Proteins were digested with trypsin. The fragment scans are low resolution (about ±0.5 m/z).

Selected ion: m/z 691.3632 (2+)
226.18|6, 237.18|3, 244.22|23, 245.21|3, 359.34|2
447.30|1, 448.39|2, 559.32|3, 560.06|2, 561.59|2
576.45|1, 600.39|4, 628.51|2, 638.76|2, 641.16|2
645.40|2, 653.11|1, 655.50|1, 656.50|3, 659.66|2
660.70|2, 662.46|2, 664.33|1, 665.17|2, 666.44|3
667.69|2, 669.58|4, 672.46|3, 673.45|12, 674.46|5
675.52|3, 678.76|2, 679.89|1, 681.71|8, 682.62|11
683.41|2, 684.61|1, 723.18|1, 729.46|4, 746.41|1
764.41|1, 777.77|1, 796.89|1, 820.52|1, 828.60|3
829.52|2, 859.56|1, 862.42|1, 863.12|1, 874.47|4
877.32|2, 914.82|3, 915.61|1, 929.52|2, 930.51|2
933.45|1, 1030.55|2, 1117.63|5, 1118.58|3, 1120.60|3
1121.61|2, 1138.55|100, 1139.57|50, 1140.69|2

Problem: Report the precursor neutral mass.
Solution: 1380.712 Da, which is the difference m/z − 1.00728 multiplied by 2.

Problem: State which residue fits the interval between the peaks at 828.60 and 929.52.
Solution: Measured gap 100.92 versus residue mass 101.05: a match to threonine (T).

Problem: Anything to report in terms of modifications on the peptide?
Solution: No modification to report.

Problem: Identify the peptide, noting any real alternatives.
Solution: TYSTTVEIKDPK
Conf.: 99%

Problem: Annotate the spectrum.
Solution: 226.18 [y2-H2O] | 237.18 [a2] | 244.22 [y2] | 559.32 [y10++] | 600.39 [y5] | 682.62 [prec-H2O++] | 729.46 [y6] | 828.60 [y7] | 829.52 [y7 isotope] | 929.52 [y8] | 1117.63 [y10] | 1118.58 [y10 isotope] | 1120.60 [b10-H2O] | 1138.55 [b10] | 1139.57 [b10 isotope]